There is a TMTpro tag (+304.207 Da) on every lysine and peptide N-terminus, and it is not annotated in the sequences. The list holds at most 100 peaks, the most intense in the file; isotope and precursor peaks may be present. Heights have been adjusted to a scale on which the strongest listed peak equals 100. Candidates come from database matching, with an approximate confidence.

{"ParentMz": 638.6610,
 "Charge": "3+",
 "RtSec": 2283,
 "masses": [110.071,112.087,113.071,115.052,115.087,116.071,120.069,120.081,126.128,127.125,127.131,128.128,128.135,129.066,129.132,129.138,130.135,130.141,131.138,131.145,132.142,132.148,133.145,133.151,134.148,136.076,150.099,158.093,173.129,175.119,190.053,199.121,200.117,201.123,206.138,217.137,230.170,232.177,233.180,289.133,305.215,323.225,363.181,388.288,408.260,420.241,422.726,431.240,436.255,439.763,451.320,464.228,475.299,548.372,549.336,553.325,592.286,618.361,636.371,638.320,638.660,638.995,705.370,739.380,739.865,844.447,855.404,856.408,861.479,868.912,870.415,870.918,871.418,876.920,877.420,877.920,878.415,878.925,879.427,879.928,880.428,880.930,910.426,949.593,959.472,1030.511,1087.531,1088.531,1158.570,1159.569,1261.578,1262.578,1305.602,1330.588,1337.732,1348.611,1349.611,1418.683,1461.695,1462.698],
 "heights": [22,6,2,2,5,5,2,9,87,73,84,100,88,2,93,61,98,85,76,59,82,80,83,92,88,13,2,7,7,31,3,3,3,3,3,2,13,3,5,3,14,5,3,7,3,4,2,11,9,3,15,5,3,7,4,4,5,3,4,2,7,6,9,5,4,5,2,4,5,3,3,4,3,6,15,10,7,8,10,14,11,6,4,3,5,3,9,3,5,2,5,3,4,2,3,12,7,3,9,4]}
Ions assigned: immonium R-NH3 at 112.087, reporter ion at 126.128, reporter ion at 127.125, reporter ion at 127.131, reporter ion at 128.128, reporter ion at 128.135, reporter ion at 129.132, reporter ion at 129.138, reporter ion at 130.135, reporter ion at 130.141, reporter ion at 131.138, reporter ion at 131.145, reporter ion at 132.142, reporter ion at 132.148, reporter ion at 133.145, reporter ion at 133.151, reporter ion at 134.148, y1-NH3 at 158.093, y1 at 175.119, y2-NH3 at 289.133, intact tag at 305.215, y3 at 363.181, a1 at 408.260, y7-NH3²⁺ at 422.726, y7²⁺ at 431.240, b1 at 436.255, y4 at 464.228, b2 at 549.336, y5 at 592.286, b3-H2O at 618.361, b3 at 636.371, precursor³⁺ at 638.660, precursor³⁺ iso1 at 638.995, y6 at 705.370, b4 at 739.380, y14²⁺ at 739.865, y7-NH3 at 844.447, y7 at 861.479, y8-NH3 at 959.472, y9-NH3 at 1030.511, y10-NH3 at 1087.531, y10-NH3 iso1 at 1088.531, y11-NH3 at 1158.570, y11-NH3 iso1 at 1159.569, y12-NH3 at 1261.578, y12-NH3 iso1 at 1262.578, y13-NH3 at 1348.611, y13-NH3 iso1 at 1349.611, y14-NH3 at 1461.695, y14-NH3 iso1 at 1462.698
Likeliest peptide: MLSCAGADRLQTGMR
Chance of being right: 99%
Theoretical neutral mass: 1912.9606 Da; Error: +0.3 ppm; Share of listed intensity explained: 84%; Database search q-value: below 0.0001; Observed mass: 1912.961 Da; Residues whose order the peaks leave open: A5-D8, G13-M14

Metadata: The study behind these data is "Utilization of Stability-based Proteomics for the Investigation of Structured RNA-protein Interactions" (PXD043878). The sample derives from Homo sapiens. Conditions of this sample: strain: LNCaP; material: nuclear lysate. Protease used: trypsin. MS instrument: Orbitrap Exploris 480 | fragmentation: HCD.